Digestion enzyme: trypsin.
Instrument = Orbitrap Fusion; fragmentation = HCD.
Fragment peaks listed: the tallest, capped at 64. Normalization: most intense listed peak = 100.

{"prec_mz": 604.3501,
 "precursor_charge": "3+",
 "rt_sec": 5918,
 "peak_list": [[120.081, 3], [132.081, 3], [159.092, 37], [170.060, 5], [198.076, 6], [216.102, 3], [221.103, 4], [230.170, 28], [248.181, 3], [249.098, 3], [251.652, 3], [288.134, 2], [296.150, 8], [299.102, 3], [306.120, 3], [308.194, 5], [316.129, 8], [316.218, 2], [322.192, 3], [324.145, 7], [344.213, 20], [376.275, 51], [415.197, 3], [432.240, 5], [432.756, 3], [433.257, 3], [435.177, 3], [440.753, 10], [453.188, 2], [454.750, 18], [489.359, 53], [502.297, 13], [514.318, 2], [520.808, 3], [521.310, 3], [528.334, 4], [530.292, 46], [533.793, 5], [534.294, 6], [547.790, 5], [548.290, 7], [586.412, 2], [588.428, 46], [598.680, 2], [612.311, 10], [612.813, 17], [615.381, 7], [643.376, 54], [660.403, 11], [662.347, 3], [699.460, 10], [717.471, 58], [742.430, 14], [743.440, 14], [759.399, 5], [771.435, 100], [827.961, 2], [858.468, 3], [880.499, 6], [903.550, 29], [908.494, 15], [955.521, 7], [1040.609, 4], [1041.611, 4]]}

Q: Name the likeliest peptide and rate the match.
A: (tmt)-NWLQHWEVLK(tmt) [very strong, 99%]

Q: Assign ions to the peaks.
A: b4 771.435, y4 717.471, b3 643.376, y2 489.359, y1 376.275, b2 530.292, y3 588.428, immonium W 159.092, y5 903.550, whole tag 230.170, b1 344.213, b5 2+ 454.750, b5 908.494, a4 743.440, a2 502.297, b7 2+ 612.311, y4-H2O 699.460, int WE 316.129, int HW-CO 296.150, a3 615.381, int HW 324.145, b6 2+ iso1 548.290, a5 880.499, b6 2+ 547.790, y6 iso1 1041.611, y6 1040.609, int HWE-H2O 435.177, y6 2+ iso1 521.310, y6 2+ 520.808, int WEV 415.197, int HWE 453.188, int WE-CO 288.134, a1 316.218, precursor-NH3 3+ 598.680